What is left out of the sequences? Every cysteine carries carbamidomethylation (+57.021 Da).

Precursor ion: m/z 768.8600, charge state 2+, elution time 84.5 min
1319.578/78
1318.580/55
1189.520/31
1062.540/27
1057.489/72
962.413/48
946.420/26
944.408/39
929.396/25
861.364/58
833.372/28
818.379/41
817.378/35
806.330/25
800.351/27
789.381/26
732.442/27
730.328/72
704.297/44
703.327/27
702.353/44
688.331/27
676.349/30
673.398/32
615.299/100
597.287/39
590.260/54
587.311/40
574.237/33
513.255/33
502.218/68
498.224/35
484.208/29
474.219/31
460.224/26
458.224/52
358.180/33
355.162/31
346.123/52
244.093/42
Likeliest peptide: GVSEELDMTLNELS, 99%
Mods: none
Monoisotopic mass: 1535.7025 Da
Mass error: +1.9 ppm
Observed mass: 1535.705 Da
Peak annotations: 676.35 y6, 502.22 b5, 615.30 b6, 730.33 b7, 861.36 b8, 962.41 b9, 1318.58 b12, 789.38 y7-H2O, 355.16 b4-H2O, 484.21 b5-H2O, 597.29 b6-H2O, 944.41 b9-H2O, 1057.49 b10-H2O, 474.22 a5, 833.37 a8, 244.09 int NE, 346.12 int SEE, 458.22 int TLNE, 460.22 int MTLN, 1319.58 b12 isotope

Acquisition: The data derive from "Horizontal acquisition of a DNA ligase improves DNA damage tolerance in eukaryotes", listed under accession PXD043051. In terms of species, the sample is from Adineta vaga. Sample details: material: whole animal soluble protein extract. The digesting enzyme was trypsin. The mass spectrometer used for acquisition was timsTOF Pro.